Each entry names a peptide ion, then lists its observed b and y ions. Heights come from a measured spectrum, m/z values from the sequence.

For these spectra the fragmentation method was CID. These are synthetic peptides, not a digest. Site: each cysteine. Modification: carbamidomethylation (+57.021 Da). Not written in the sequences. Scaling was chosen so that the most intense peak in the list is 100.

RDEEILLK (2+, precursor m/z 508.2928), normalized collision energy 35
(756.3887,100) = b6
(869.4727,88) = b7
(643.3046,39) = b5
(530.2205,24) = b4
(486.3650,22) = y4
(260.1969,21) = y2
(373.2809,9) = y3
(147.1128,6) = y1
(272.1353,6) = b2
(401.1779,6) = b3
(615.4076,6) = y5
(744.4502,5) = y6
(322.1559,3) = b5^2
(859.4771,3) = y7
(243.6861,2) = y4^2
(378.6980,2) = b6^2

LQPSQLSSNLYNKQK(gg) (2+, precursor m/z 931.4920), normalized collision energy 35
(810.9207,100) = y13^2
(1195.6066,9) = y9
(874.9500,8) = y14^2
(794.4155,7) = y5
(1620.8340,7) = y13
(754.4094,6) = b7
(631.3522,5) = y4
(801.4177,5) = b14^2
(1108.5746,5) = y8
(1308.6907,4) = y10
(517.3093,3) = y3
(907.4996,3) = y6
(1021.5425,3) = y7
(1601.8282,3) = b14
(339.2027,2) = b3
(426.2347,2) = b4
(667.3774,2) = b6
(1068.5684,2) = b10
(1231.6317,2) = b11
(389.2143,1) = y2
(1345.6747,1) = b12
(1473.7697,1) = b13

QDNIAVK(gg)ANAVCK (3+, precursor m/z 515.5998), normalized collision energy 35
(452.7371,100) = y7^2
(537.7899,60) = y9^2
(477.2490,47) = y4
(662.3290,47) = y6
(502.2713,41) = y8^2
(641.3253,40) = b6
(591.2919,39) = y5
(406.2119,37) = y3
(477.7538,31) = b8^2
(471.2198,18) = b4
(244.0928,17) = b2
(307.1435,17) = y2
(651.3533,16) = y11^2
(699.8433,14) = b12^2
(534.7753,12) = b9^2
(442.2352,10) = b7^2
(542.2569,10) = b5
(708.8668,8) = y12^2
(358.1357,7) = b3
(904.4669,7) = y7
(619.8280,6) = b11^2
(594.3319,5) = y10^2
(331.6682,4) = y6^2
(883.4632,4) = b7
(296.1496,3) = y5^2
(570.2938,3) = b10^2
(239.1281,2) = y4^2
(147.1128,1) = y1

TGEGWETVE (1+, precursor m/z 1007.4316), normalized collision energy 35
(860.3785,100) = b8
(660.2624,27) = b6
(761.3101,22) = b7
(531.2198,6) = b5
(663.2985,4) = y5
(477.2191,2) = y4
(720.3199,2) = y6
(849.3625,2) = y7

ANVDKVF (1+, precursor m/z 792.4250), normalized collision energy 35
(627.3461,100) = b6
(528.2776,20) = b5
(400.1827,14) = b4
(393.2496,4) = y3
(508.2766,4) = y4
(285.1557,3) = b3
(607.3450,2) = y5

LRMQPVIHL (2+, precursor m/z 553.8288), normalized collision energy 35
(488.2815,100) = b8^2
(838.4968,80) = b7
(497.2867,35) = y8^2
(269.1608,28) = y2
(725.4127,17) = b6
(529.2915,10) = b4
(382.2449,7) = y3
(578.3661,7) = y5
(419.7520,6) = b7^2
(270.1924,4) = b2
(363.2100,4) = b6^2
(837.4651,2) = y7
(975.5557,1) = b8